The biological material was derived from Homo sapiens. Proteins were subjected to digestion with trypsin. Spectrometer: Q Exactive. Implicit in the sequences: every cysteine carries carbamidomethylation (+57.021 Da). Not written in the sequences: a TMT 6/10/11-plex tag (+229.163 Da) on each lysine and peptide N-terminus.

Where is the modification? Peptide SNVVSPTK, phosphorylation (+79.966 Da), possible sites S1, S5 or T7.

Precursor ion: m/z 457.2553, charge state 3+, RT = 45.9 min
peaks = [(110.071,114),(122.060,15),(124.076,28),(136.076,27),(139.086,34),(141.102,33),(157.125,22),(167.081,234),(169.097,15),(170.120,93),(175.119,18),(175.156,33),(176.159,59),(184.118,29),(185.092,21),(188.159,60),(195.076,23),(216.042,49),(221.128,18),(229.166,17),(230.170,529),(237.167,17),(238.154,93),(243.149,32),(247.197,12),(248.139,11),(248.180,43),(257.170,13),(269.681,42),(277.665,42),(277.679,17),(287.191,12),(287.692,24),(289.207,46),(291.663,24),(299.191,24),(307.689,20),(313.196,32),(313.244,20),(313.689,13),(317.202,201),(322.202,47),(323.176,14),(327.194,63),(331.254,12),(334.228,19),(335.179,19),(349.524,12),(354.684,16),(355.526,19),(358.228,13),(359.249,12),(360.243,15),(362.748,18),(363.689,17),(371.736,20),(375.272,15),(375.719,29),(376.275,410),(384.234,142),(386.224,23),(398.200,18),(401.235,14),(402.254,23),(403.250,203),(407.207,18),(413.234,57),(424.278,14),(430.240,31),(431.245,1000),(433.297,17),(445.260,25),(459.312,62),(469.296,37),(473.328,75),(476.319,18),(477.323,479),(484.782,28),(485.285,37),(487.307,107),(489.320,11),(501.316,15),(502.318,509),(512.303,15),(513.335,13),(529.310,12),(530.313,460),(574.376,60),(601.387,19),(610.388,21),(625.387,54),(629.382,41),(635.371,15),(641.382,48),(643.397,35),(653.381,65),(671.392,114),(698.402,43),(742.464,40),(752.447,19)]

S5 carries the modification: SNVVS(ph)PTK. The observation of y3 2+ at 287.692, y2 at 477.323 and y3 at 574.376 is consistent with S5 and inconsistent with T7. Placement on S5 fits b1 at 317.202, b2 at 431.245 and b3 at 530.313; placement on S1 does not.

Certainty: 0.99
Marked peaks: 230.170 [intact tag] | 287.692 [y3 2+] | 289.207 [a1] | 317.202 [b1] | 322.202 [y4-H3PO4 2+] | 359.249 [y1-NH3] | 371.736 [y5-H3PO4 2+] | 376.275 [y1] | 403.250 [a2] | 413.234 [b2-H2O] | 431.245 [b2] | 459.312 [y2-H2O] | 477.323 [y2] | 502.318 [a3] | 512.303 [b3-H2O] | 530.313 [b3] | 574.376 [y3] | 601.387 [a4] | 629.382 [b4] | 643.397 [y4-H3PO4] | 698.402 [b5-H3PO4] | 742.464 [y5-H3PO4]